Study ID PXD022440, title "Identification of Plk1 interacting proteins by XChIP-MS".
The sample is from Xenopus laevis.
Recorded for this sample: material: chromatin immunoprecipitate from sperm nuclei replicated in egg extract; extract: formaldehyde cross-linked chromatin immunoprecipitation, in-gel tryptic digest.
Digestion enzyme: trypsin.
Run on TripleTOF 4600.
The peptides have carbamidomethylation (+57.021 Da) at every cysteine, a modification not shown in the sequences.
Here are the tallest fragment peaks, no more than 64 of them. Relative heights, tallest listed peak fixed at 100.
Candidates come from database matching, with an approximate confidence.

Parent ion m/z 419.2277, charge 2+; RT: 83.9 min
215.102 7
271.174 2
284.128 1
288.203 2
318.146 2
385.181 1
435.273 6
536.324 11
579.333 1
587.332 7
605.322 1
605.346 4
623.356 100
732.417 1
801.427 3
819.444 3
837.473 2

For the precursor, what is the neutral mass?
836.441 Da [(m/z − 1.00728) × 2].

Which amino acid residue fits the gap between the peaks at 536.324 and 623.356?
It works out to 87.032, which fits serine (S) (residue mass 87.032).

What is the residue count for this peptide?
Number of residues: 7.

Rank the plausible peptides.
DVSTFLR
Conf.: 0.99

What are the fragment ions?
288.203 [y2 +LR], 435.273 [y3 +F], 536.324 [y4 +T], 623.356 [y5 +S], 215.102 [b2 +DV], 271.174 [y2-NH3], 605.346 [y5-H2O], 284.128 [b3-H2O]

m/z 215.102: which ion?
Ion b2 is the peak at m/z 215.102: the first 2 residues (DV), charge 1+.

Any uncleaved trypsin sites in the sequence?
Missed sites: 0.